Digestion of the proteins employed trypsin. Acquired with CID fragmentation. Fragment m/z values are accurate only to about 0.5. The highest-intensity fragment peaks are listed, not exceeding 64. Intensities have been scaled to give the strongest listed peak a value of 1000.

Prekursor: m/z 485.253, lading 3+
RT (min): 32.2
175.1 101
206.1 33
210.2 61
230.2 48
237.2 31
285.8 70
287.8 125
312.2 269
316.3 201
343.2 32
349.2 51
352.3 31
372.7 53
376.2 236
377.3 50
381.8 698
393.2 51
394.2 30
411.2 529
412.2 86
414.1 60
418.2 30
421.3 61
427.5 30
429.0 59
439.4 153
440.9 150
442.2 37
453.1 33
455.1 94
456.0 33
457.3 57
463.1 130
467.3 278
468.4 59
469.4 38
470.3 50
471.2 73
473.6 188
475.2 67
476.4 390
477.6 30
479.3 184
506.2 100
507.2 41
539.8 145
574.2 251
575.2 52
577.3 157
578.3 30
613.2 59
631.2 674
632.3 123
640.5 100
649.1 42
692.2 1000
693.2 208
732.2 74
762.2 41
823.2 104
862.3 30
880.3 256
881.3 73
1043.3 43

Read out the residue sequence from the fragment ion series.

Precursor at m/z 485.253 and 3+, hence neutral mass 1452.737 Da.

y ladder, read from the C-terminal end, beginning with water plus a proton (19.018):
y1 175.1: +156.1 = R
y2 312.2: +137.1 = H
y3 411.2: +99.0 = V
y4 574.2: +163.0 = Y
y5 631.2: +57.0 = G
y6 762.2: +131.0 = M
Remaining mass between the last y ion and MH+: 691.5 = an unread stretch

From the N-terminus, the b series, with one proton (1.007) as its origin:
b2 506.2: +505.2 = a gap that may be E + F, or E + M(+15.99), or L/I + Y, after taking off the terminal +229.16 (this step gives no order)
b3 577.3: +71.1 = A
b4 692.2: +114.9 = D
b5 823.2: +131.0 = M
b6 880.3: +57.1 = G

The steps fix <gap 505.2>ADMGYVHR, where a mass stands for residues that they leave open.

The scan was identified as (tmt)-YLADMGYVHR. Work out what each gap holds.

- (tmt)-YL: calculated 505.310, observed 505.2
Peptide mass: 1452.739 Da (calculated).

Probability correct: 0.99
Fragment ions:
b4 692.2
y6^2 381.8
y5 631.2
y3 411.2
y2 312.2
b6 880.3
y4 574.2
b4 M+1 693.2
y5^2 316.3
prec-H2O^3 479.3
b3 577.3
y7^2 439.4
b6^2 440.9
y4^2 287.8
y5 M+1 632.3
b5 823.2
y1 175.1
b9^2 640.5
b2 506.2
b6 M+1 881.3
y4 M+1 575.2
b2 M+1 507.2
y6 762.2
b6-H2O 862.3
b3 M+1 578.3